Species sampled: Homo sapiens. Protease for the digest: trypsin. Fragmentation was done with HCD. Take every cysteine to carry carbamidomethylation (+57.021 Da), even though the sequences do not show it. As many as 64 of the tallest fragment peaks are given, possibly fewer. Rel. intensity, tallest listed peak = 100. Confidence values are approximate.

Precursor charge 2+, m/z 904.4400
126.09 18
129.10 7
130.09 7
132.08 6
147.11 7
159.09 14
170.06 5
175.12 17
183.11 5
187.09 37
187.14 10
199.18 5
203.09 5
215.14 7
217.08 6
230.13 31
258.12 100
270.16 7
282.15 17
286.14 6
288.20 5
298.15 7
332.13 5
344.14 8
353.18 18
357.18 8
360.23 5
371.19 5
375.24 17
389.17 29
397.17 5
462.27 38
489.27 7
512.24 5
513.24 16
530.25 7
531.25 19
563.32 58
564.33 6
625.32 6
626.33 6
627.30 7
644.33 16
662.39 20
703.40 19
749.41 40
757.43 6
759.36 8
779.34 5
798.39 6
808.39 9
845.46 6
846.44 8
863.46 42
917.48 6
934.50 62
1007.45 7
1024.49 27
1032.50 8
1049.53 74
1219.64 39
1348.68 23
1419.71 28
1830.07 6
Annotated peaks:
m/z 175.12: y1 +R
m/z 288.20: y2 +L
m/z 375.24: y3 +S
m/z 462.27: y4 +S
m/z 563.32: y5 +T
m/z 662.39: y6 +V
m/z 749.41: y7 +S
m/z 863.46: y8 +N
m/z 934.50: y9 +A
m/z 1049.53: y10 +D
m/z 1219.64: y11 +K(ac)
m/z 1348.68: y12 +E
m/z 1419.71: y13 +A
m/z 258.12: b2 +AW
m/z 389.17: b3 +M
m/z 759.36: b6 +AEK(ac)
m/z 845.46: y8-H2O
m/z 846.44: y8-NH3
m/z 917.48: y9-NH3
m/z 1032.50: y10-NH3
m/z 230.13: a2
m/z 203.09: internal MA
m/z 286.14: internal K(ac)D
m/z 332.13: internal MAE
m/z 353.18: internal AEK(ac)-H2O
m/z 357.18: internal K(ac)DA
m/z 371.19: internal AEK(ac)
m/z 126.09: imm K(ac)-NH3
m/z 159.09: imm W
Shortlist:
- AWMAEK(ac)DANSVTSSLR: 0.99
Modified residues: acetylation on K6
Chemical formula: C76H122N22O27S
Monoisotopic mass: 1806.8570 Da
Matched intensity: 69%
Cleavages seen: 14 of 15
From protein: eIF5-mimic protein 1 (BZW2, Q9Y6E2)
Residues: 193-208
Taxon: Homo sapiens
Stretches of unproven order: A1-W2